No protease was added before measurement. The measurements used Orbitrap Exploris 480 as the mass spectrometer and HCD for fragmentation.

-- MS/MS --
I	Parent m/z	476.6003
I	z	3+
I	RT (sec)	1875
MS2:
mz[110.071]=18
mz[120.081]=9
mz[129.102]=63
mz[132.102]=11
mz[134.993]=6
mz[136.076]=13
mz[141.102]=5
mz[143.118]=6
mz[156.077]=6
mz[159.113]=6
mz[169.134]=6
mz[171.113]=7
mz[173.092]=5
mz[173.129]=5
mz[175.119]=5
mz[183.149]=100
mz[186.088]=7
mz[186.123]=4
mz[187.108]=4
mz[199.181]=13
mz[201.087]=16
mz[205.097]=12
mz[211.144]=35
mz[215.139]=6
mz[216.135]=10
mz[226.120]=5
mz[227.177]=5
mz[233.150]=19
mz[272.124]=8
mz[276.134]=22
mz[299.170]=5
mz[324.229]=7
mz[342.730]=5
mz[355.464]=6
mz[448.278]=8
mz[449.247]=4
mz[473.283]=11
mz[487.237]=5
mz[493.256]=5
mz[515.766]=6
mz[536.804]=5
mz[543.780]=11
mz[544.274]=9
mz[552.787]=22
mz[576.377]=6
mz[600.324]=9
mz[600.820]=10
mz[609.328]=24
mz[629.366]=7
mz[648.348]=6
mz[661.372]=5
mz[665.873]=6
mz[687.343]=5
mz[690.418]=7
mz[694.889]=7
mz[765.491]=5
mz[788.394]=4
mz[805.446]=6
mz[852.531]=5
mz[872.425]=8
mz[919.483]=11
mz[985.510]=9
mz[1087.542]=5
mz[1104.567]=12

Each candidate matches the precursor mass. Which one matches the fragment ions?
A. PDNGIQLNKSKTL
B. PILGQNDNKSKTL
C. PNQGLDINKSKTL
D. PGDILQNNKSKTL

Answer B: PILGQNDNKSKTL.

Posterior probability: 99%
Fragment assignments:
132.102,y1
143.118,int LG-CO
171.113,int LG
183.149,a2
186.088,int GQ
199.181,int IL-CO
211.144,b2
215.139,y2-H2O
216.135,int KS
227.177,int IL
233.150,y2
299.170,int LGQ
324.229,b3
448.278,y4
515.766,y9-NH3 2+
543.780,y10-H2O 2+
544.274,y10-NH3 2+
552.787,y10 2+
576.377,y5
600.324,y11-H2O 2+
600.820,y11-NH3 2+
609.328,y11 2+
665.873,y12 2+
690.418,y6
805.446,y7
919.483,y8
1087.542,y10-NH3
1104.567,y10